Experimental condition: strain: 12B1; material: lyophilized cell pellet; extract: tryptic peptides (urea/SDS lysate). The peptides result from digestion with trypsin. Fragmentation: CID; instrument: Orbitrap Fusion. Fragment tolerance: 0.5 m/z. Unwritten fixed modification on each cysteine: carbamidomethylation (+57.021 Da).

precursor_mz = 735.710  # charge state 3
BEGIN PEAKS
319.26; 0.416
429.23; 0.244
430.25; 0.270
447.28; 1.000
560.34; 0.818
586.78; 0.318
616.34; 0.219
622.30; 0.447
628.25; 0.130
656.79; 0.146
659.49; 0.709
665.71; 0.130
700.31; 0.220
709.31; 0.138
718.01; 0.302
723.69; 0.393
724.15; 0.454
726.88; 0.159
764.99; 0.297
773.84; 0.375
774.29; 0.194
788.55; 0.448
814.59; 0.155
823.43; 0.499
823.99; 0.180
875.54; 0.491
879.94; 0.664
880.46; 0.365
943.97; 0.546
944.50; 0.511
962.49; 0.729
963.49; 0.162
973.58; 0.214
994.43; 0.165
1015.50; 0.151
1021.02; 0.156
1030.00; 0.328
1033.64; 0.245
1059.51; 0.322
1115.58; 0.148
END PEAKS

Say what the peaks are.
319.26 -> y3 +TAK, 447.28 -> y4 +Q, 560.34 -> y5 +L, 659.49 -> y6 +V, 788.55 -> y7 +E, 875.54 -> y8 +S, 962.49 -> y9 +S, 1033.64 -> y10 +A, 616.34 -> b7, 1059.51 -> b11, 586.78 -> b12^2 +L, 622.30 -> b13^2 +A, 665.71 -> b14^2 +S, 709.31 -> b15^2 +S, 773.84 -> b16^2 +E, 823.43 -> b17^2 +V, 879.94 -> b18^2 +L, 943.97 -> b19^2 +Q, 994.43 -> b20^2 +T, 1030.00 -> b21^2 +A, 430.25 -> y4-NH3, 656.79 -> b14-H2O^2, 700.31 -> b15-H2O^2, 764.99 -> b16-H2O^2, 814.59 -> b17-H2O^2, 1021.02 -> b21-H2O^2, 963.49 -> y9 M+1

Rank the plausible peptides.
ASSDAALKEGELASSEVLQTAK (secure, 99%)